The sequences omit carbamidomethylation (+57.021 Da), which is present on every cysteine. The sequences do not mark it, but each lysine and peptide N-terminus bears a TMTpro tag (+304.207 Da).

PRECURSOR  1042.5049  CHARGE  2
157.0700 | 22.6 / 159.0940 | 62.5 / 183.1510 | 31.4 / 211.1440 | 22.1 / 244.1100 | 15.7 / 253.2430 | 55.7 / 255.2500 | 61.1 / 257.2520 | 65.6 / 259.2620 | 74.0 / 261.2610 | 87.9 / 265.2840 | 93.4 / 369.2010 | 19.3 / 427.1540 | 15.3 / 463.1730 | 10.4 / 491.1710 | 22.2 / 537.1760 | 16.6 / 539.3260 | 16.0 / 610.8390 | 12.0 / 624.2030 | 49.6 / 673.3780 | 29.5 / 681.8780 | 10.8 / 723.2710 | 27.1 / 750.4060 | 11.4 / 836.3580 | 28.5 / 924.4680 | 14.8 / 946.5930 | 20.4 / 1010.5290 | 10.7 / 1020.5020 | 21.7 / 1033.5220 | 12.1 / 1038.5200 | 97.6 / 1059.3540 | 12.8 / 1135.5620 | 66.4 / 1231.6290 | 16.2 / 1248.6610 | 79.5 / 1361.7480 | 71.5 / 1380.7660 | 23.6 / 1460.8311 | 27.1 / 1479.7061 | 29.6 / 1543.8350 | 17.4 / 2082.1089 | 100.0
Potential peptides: {"FSPNSSNPIIVSCGWD": 0.99}
Theoretical neutral mass: 2083.0005 Da
Backbone bonds with an ion: 8 of 15
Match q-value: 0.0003
Observed mass: 2082.995 Da
Order not shown by the fragments: F1-N4, C13-D16
Fragment annotation:
y4: 537.18
y5: 624.20
y6: 723.27
y7: 836.36
b4: 750.41
b6: 924.47
b7: 1038.52
b8: 1135.56
b9: 1248.66
b10: 1361.75
b11: 1460.83
b7-H2O: 1020.50
b9-NH3: 1231.63
prec-H2O(2+): 1033.52
internal PI: 211.14
internal SCGW: 491.17
Imm-W: 159.09

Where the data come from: Species of origin: Cricetulus griseus. The sample: run type: fraction series; strain: CHO-K1 GS; material: cells; extract: tryptic peptides, high pH reversed-phase fraction; fraction: fraction 3. Digestion protease: trypsin. Instrument: timsTOF Pro.